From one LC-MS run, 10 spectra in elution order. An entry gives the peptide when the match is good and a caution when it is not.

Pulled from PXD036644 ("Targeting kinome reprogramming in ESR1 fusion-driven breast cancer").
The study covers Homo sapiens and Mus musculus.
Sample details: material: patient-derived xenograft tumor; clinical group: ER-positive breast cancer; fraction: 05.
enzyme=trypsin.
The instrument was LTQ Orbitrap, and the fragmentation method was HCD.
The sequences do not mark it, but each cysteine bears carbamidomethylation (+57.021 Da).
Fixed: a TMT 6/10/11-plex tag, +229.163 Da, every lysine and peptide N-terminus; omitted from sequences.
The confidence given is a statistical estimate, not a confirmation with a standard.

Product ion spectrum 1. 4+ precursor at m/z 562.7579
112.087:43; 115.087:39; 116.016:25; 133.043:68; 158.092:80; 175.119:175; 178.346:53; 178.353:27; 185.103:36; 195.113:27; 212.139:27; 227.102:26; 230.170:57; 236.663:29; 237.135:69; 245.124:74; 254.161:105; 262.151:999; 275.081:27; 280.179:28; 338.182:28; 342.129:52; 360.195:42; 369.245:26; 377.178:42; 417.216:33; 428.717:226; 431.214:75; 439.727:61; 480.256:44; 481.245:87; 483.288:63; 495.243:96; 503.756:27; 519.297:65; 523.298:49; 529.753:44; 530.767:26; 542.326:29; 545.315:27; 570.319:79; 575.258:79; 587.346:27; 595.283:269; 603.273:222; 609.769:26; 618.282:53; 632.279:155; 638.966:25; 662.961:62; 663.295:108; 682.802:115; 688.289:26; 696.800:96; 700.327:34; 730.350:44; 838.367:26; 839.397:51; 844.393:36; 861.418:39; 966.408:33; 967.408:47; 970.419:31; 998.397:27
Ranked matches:
1. RNSCNQCNEPRPEDSR (prob. 0.99)
Molecular formula: C83[13C]4H143N32[15N]O33S2
Calculated mass: 2247.0072 Da
Order not fixed by the main ion series: R1-S3, C4-N5, P10-R11, P12-E13
Fragment assignments: imm. R-NH3 = 112.09; imm. C(cam) = 133.04; y1-NH3 = 158.09; y1 = 175.12; internal EP = 227.10; whole tag = 230.17; y2-NH3 = 245.12; internal PR = 254.16; y2 = 262.15; internal CN = 275.08; internal PED = 342.13; y3 = 377.18; y7²⁺ = 428.72; b5²⁺ = 431.21; internal EPRP = 480.26; b2-NH3 = 483.29; b6²⁺ = 495.24; b3-NH3 = 570.32; b7²⁺ = 575.26; b3 = 587.35; internal PRPED = 595.28; y5 = 603.27; b8²⁺ = 632.28; b14³⁺ = 662.96; b14³⁺+i = 663.30; b9-NH3²⁺ = 688.29; b9²⁺ = 696.80; b4-NH3 = 730.35; y7-NH3 = 839.40; b5-NH3 = 844.39; b5 = 861.42

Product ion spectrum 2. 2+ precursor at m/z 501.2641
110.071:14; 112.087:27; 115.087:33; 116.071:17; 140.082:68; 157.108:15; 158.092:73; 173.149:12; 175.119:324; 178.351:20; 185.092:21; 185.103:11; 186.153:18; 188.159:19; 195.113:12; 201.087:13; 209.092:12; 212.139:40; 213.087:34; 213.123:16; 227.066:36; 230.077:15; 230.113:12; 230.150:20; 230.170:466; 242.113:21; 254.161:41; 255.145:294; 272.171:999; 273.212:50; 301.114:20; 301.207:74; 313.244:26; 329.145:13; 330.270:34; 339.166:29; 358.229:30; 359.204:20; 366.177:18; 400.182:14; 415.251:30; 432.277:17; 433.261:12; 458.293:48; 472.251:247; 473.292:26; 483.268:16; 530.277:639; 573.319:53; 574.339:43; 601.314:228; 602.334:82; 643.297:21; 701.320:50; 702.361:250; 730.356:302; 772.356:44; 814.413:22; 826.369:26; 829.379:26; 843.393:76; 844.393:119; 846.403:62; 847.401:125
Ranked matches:
1. AGGDAEPR (prob. 0.99)
Molecular formula: C38[13C]4H69N12[15N]O15
Calculated mass: 1000.5141 Da
Order not fixed by the main ion series: none
Fragment assignments: imm. R-NH3 = 112.09; y1-H2O = 157.11; y1-NH3 = 158.09; y1 = 175.12; internal AE = 201.09; internal GGD = 230.08; whole tag = 230.17; y2-H2O = 254.16; y2-NH3 = 255.15; y2 = 272.17; a1 = 273.21; internal GGDA = 301.11; b1 = 301.21; b2 = 358.23; b3 = 415.25; y4 = 472.25; b4 = 530.28; a5 = 573.32; b5 = 601.31; y7 = 701.32; a6 = 702.36; b6 = 730.36

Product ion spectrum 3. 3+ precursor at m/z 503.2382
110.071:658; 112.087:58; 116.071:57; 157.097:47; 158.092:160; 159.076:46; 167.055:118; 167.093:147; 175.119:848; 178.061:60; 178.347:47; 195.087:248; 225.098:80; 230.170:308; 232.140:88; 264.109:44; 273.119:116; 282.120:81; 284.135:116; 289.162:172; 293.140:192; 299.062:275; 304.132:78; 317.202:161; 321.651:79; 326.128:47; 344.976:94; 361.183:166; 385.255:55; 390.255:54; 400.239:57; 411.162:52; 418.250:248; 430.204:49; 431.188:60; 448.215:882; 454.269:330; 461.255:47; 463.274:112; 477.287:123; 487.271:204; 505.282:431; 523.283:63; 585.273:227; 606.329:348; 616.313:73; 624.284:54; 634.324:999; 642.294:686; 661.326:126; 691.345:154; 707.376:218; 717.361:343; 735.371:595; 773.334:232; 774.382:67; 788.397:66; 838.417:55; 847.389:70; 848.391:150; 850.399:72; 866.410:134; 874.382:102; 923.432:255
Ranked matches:
1. STSETMGHSADR (prob. 0.99)
Molecular formula: C56[13C]4H99N18[15N]O24S
Calculated mass: 1506.6936 Da
Order not fixed by the main ion series: A10-D11
Fragment assignments: imm. H = 110.07; imm. R-NH3 = 112.09; y1-NH3 = 158.09; internal SA = 159.08; internal GH-CO = 167.09; y1 = 175.12; internal GH = 195.09; internal HS = 225.10; whole tag = 230.17; internal GHS-H2O = 264.11; y2-NH3 = 273.12; internal GHS = 282.12; y5-H2O²⁺ = 284.14; y5²⁺ = 293.14; b1 = 317.20; y6²⁺ = 321.65; internal MGH = 326.13; y3 = 361.18; a2 = 390.26; b2-H2O = 400.24; internal HSAD = 411.16; b2 = 418.25; y4-H2O = 430.20; y4-NH3 = 431.19; y4 = 448.22; a3 = 477.29; b3-H2O = 487.27; b3 = 505.28; y5 = 585.27; a4 = 606.33; b4-H2O = 616.31; y6-H2O = 624.28; b4 = 634.32; y6 = 642.29; a5 = 707.38; b5-H2O = 717.36; b5 = 735.37; y7 = 773.33; a6 = 838.42; b6 = 866.41; y8 = 874.38; b7 = 923.43

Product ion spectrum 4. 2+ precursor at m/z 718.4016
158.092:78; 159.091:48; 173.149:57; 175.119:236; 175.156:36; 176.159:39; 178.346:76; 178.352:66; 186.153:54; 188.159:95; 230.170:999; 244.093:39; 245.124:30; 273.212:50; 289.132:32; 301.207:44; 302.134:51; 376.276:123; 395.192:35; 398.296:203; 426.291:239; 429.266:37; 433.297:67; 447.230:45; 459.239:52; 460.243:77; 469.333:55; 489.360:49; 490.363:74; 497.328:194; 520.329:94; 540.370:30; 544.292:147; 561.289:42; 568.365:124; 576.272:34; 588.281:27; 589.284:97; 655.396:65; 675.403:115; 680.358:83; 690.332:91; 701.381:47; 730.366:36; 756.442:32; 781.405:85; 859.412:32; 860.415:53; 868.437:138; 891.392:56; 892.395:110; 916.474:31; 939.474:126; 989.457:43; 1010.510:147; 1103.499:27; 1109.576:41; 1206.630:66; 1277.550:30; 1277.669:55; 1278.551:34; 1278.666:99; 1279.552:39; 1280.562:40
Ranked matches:
1. PVAASTCSGK (prob. 0.99)
Molecular formula: C55[13C]8H108N14[15N]2O19S
Calculated mass: 1434.7906 Da
Order not fixed by the main ion series: none
Fragment assignments: whole tag = 230.17; y1 = 376.28; a2 = 398.30; b2 = 426.29; y2 = 433.30; a3 = 469.33; b3 = 497.33; y3 = 520.33; a4 = 540.37; b4 = 568.37; b5 = 655.40; y4 = 680.36; b6 = 756.44; y5 = 781.41; y6 = 868.44; b7 = 916.47; y7 = 939.47; y8 = 1010.51; y9 = 1109.58

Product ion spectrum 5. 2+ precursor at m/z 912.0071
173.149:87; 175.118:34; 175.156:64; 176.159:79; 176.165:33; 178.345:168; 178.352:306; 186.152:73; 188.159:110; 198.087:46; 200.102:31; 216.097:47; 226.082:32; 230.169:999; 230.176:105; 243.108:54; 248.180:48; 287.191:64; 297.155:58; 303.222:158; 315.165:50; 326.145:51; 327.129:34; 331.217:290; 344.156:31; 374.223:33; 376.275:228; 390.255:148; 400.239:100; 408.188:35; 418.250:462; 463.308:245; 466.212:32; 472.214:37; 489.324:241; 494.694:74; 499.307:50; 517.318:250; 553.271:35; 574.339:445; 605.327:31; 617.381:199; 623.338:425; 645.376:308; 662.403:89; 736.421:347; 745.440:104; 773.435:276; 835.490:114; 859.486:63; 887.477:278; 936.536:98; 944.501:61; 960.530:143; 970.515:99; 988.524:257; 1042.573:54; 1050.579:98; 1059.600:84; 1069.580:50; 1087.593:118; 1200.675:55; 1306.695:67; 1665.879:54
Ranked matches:
1. TSVGAQNTVICSK (prob. 0.99)
Molecular formula: C71[13C]8H137N19[15N]2O25S
Calculated mass: 1822.0024 Da
Order not fixed by the main ion series: none
Fragment assignments: internal NT-H2O = 198.09; internal AQ = 200.10; internal NT = 216.10; whole tag = 230.17; internal QN = 243.11; internal NTV-H2O = 297.16; a1 = 303.22; internal NTV = 315.17; internal QNT-H2O = 326.15; b1 = 331.22; internal QNT = 344.16; y1 = 376.28; a2 = 390.26; b2-H2O = 400.24; b2 = 418.25; y2 = 463.31; a3 = 489.32; b3-H2O = 499.31; b3 = 517.32; b4 = 574.34; y3-H2O = 605.33; a5 = 617.38; y3 = 623.34; b5 = 645.38; y4 = 736.42; a6 = 745.44; b6 = 773.44; y5 = 835.49; a7 = 859.49; b7 = 887.48; y6 = 936.54; a8 = 960.53; b8-H2O = 970.52; b8 = 988.52; y7 = 1050.58; a9 = 1059.60; b9-H2O = 1069.58; b9 = 1087.59; b10 = 1200.68; y10 = 1306.70

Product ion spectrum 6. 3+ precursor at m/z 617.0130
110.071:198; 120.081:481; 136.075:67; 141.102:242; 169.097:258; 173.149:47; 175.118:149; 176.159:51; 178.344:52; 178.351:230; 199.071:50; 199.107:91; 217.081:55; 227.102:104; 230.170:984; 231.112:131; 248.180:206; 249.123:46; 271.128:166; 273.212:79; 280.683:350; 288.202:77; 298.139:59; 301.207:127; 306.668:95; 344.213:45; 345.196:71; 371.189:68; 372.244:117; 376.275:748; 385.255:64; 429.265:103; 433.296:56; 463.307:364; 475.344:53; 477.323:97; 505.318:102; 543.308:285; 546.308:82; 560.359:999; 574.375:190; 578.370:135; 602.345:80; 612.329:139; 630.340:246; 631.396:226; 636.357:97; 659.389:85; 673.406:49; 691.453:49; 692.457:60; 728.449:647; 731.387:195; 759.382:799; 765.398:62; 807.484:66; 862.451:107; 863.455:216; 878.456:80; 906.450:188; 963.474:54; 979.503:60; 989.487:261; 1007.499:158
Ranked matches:
1. AAGNSEFTLPAPSK at M+1 (prob. 0.99)
Molecular formula: C77[13C]8H136N18[15N]2O25
Calculated mass: 1847.0195 Da
Order not fixed by the main ion series: none
Fragment assignments: imm. F = 120.08; internal PA-CO = 141.10; internal PA = 169.10; internal SE-H2O = 199.07; internal SE = 217.08; whole tag = 230.17; internal FT-H2O = 231.11; internal FT = 249.12; a1 = 273.21; y3²⁺ = 280.68; b1 = 301.21; b2 = 372.24; y1 = 376.28; b3 = 429.27; y2 = 463.31; b4 = 543.31; y3 = 560.36; a5 = 602.35; b5-H2O = 612.33; b5 = 630.34; y4 = 631.40; y5 = 728.45; a6 = 731.39; b6 = 759.38; a7 = 878.46; b7 = 906.45; a8 = 979.50; b8-H2O = 989.49; b8 = 1007.50

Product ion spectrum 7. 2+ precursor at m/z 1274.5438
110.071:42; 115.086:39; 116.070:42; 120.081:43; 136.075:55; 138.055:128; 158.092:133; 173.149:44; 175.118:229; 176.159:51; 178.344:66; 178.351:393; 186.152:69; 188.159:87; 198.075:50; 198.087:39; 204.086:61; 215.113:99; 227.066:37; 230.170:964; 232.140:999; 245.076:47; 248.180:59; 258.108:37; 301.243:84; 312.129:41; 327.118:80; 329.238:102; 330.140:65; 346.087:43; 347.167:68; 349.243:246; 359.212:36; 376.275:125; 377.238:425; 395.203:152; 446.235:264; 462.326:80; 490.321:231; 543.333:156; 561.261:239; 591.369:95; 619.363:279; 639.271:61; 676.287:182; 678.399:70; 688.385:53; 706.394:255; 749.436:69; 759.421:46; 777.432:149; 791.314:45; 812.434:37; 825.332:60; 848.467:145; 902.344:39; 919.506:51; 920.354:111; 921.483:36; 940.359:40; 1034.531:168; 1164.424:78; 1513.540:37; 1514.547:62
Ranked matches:
1. FLESAAADFSDEDEDDDVDGR at M+1 (prob. 0.99)
Molecular formula: C103[13C]4H156N25[15N]O46
Calculated mass: 2546.0772 Da
Order not fixed by the main ion series: F9-D11, E12-D13
Fragment assignments: imm. F = 120.08; y1-NH3 = 158.09; y1 = 175.12; y2-NH3 = 215.11; internal DE-H2O = 227.07; whole tag = 230.17; y2 = 232.14; internal DE = 245.08; internal AAD = 258.11; y3-NH3 = 330.14; internal DDD = 346.09; y3 = 347.17; a1 = 349.24; b1 = 377.24; y4 = 446.24; a2 = 462.33; b2 = 490.32; y5 = 561.26; a3 = 591.37; b3 = 619.36; y6 = 676.29; a4 = 678.40; b4-H2O = 688.39; b4 = 706.39; a5 = 749.44; b5-H2O = 759.42; b5 = 777.43; y7 = 791.31; b6 = 848.47; y8-H2O = 902.34; b7 = 919.51; y8 = 920.35; b8 = 1034.53; y10 = 1164.42; y13 = 1513.54; y13+i = 1514.55

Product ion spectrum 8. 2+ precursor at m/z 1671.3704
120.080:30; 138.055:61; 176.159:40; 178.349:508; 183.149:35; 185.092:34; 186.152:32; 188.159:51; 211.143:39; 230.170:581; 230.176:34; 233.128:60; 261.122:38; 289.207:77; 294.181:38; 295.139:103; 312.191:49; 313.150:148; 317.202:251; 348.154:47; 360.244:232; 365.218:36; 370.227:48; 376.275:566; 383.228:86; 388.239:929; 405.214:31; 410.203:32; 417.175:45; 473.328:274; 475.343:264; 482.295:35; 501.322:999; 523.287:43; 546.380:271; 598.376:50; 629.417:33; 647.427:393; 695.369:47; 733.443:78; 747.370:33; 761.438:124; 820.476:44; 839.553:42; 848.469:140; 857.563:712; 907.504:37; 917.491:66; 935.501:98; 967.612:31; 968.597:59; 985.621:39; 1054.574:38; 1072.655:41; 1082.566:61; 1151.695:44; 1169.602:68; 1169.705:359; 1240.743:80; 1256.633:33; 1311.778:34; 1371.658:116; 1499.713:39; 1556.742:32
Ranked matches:
1. SALPYSSFSSDQGLGESSAAPSQPITAVK at M+1 (prob. 0.99)
Molecular formula: C141[13C]8H236N34[15N]2O50
Calculated mass: 3339.7240 Da
Order not fixed by the main ion series: L14-S18, P24-I25
Fragment assignments: imm. F = 120.08; internal LP-CO = 183.15; internal PS = 185.09; internal LP = 211.14; whole tag = 230.17; internal PY-CO = 233.13; internal PY = 261.12; a1 = 289.21; internal PIT-H2O = 294.18; internal PSQ-H2O = 295.14; internal PIT = 312.19; internal PSQ = 313.15; b1 = 317.20; internal PYS = 348.15; a2 = 360.24; b2-H2O = 370.23; y1 = 376.28; internal PITA = 383.23; b2 = 388.24; internal PSQP = 410.20; a3 = 473.33; y2 = 475.34; internal PITAV = 482.30; b3 = 501.32; internal PSQPI = 523.29; y3 = 546.38; b4 = 598.38; y4-H2O = 629.42; y4 = 647.43; a5 = 733.44; b5 = 761.44; a6 = 820.48; y6-H2O = 839.55; b6 = 848.47; y6 = 857.56; a7 = 907.50; b7-H2O = 917.49; b7 = 935.50; y7-H2O = 967.61; y7-NH3 = 968.60; y7 = 985.62; a8 = 1054.57; y8 = 1072.66; b8 = 1082.57; y9-H2O = 1151.70; b9 = 1169.60; y9 = 1169.71; y10 = 1240.74; b10 = 1256.63; y11 = 1311.78; b11 = 1371.66; b12 = 1499.71; b13 = 1556.74

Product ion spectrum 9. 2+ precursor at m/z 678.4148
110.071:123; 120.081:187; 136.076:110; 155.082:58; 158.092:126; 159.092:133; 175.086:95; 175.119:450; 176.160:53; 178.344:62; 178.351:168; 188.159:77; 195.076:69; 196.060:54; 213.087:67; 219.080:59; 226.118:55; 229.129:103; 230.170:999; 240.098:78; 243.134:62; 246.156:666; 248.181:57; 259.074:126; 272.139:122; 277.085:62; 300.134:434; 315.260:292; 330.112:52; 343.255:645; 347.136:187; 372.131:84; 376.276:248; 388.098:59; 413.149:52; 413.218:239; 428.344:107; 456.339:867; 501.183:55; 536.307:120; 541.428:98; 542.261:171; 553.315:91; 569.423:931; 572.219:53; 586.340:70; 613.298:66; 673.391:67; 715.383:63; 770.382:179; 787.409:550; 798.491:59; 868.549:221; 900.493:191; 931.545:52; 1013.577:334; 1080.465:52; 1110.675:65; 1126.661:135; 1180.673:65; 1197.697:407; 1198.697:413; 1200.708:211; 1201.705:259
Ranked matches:
1. LLLPW[Oxidation]LEAR (prob. 0.40)
2. LLLP[Oxidation]WLEAR (prob. 0.35)
Positional isomers that this scan does not fully resolve.
Fragment assignments for the first candidate: y1-NH3 = 158.09; imm. W = 159.09; y1 = 175.12; y2-NH3 = 229.13; whole tag = 230.17; internal LE = 243.13; y2 = 246.16; internal PW[Oxidation]-CO = 272.14; internal PW[Oxidation] = 300.13; a1 = 315.26; b1 = 343.26; internal LPW[Oxidation] = 413.22; a2 = 428.34; b2 = 456.34; a3 = 541.43; internal PW[Oxidation]LE = 542.26; b3 = 569.42; internal PW[Oxidation]LEA = 613.30; y6-NH3 = 770.38; y6 = 787.41; b5 = 868.55; y7 = 900.49; y8 = 1013.58; b7 = 1110.68

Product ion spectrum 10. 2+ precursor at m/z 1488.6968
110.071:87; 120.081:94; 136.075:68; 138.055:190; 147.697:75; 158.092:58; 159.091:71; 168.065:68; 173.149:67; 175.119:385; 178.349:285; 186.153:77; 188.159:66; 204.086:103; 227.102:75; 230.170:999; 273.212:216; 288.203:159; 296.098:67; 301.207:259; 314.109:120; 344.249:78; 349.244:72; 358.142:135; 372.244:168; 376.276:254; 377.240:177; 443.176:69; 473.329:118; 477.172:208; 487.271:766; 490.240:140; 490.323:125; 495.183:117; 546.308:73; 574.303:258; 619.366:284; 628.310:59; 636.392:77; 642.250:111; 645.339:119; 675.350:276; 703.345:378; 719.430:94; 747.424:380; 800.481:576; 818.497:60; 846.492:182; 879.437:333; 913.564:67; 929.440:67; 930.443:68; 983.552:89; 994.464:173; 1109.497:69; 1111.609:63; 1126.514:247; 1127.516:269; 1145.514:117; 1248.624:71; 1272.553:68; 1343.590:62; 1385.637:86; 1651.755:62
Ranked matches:
1. AADSEPESEVFEITDFTTASEWER at M+1 (prob. 0.90)
Molecular formula: C127[13C]4H192N29[15N]O49
Calculated mass: 2974.3559 Da
Order not fixed by the main ion series: P6-E7, S8-E9, V10-D15, F16-E21, W22-E23
Fragment assignments: imm. F = 120.08; y1-NH3 = 158.09; imm. W = 159.09; y1 = 175.12; whole tag = 230.17; a1 = 273.21; b1 = 301.21; a2 = 344.25; b2 = 372.24; internal SEPE = 443.18; b3 = 487.27; y3 = 490.24; a4 = 546.31; b4 = 574.30; a5 = 675.35; b5 = 703.35; b7 = 929.44; b7+i = 930.44; y9-NH3 = 1109.50; y9 = 1126.51; y9+i = 1127.52; b9 = 1145.51